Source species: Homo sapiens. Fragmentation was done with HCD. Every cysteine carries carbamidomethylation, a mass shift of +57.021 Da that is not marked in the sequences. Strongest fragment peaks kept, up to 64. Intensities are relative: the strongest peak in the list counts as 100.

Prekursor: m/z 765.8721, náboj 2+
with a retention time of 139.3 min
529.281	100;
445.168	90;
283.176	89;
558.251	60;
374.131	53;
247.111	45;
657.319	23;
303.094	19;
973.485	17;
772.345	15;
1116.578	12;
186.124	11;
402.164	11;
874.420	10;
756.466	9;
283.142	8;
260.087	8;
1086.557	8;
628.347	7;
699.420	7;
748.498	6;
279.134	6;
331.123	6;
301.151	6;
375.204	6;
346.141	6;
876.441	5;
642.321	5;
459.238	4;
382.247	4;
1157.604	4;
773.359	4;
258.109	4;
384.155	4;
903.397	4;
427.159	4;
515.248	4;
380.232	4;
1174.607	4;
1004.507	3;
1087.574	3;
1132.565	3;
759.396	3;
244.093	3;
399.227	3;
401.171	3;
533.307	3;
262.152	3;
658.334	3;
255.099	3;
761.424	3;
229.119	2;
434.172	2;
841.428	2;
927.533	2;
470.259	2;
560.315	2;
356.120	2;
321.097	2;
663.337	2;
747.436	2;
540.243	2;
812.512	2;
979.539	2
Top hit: [Carbamyl]-SGDAAIVDMVPGKPM
Posterior probability: 99%
PTMs: carbamylation on the N-terminus
Elemental formula: C64H107N17O22S2
Calculated monoisotopic mass: 1529.7218 Da
Precursor error: +5.1 ppm
Share of listed intensity explained: 80%
Bond coverage: 10 of 14
Measured neutral mass: 1529.730 Da
Fragment ions:
529.28	y5
445.17	b5
283.18	internal PGK
558.25	b6
374.13	b4
247.11	y2
657.32	b7
303.09	b3
973.49	y9
772.35	b8
186.12	internal GK
874.42	y8
1086.56	y10
628.35	y6
375.20	y3
346.14	internal VDM
382.25	internal VPGK
1157.60	y11
258.11	internal DAA
903.40	b9
427.16	b5-H2O
380.23	internal PGKP
759.40	y7
244.09	internal GDA
399.23	internal AIVD
356.12	b4-H2O
663.34	y13-H2O^2
540.24	b6-H2O